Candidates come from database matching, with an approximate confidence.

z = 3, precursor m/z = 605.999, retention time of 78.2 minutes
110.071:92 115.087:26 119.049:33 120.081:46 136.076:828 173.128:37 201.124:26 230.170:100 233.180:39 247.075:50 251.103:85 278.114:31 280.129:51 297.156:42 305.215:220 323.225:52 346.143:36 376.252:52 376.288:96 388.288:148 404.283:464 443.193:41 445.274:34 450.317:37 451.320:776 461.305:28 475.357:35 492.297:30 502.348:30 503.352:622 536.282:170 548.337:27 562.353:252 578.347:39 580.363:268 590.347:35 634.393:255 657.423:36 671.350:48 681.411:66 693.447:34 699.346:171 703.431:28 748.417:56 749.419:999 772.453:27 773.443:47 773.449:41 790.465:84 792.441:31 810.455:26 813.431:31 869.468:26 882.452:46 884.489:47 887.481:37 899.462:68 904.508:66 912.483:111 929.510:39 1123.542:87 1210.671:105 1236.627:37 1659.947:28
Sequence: [TMTpro]-VVMDYNN[Ammonia-loss]LEK[TMTpro] [fair, 75%]; or something else [speculative, 25%]
Observed mass: 1814.975 Da
Peak annotations:
749.419 b4
136.076 Imm-Y
451.320 y1
503.352 b2
404.283 b1
580.363 y2
634.393 b3
562.353 y2-H2O
305.215 cleaved tag
912.483 b5
376.288 a1
1123.542 b7
790.465 y4
904.508 y5
247.075 int(MD)
884.489 a5
773.443 y4-NH3
1236.627 b8
887.481 y5-NH3
346.143 int(VMD)
475.357 a2
693.447 y3
278.114 int(YN)
772.453 y4-H2O

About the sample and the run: Sample: Rattus norvegicus. Digestion was done with trypsin. Source instrument: Q Exactive HF.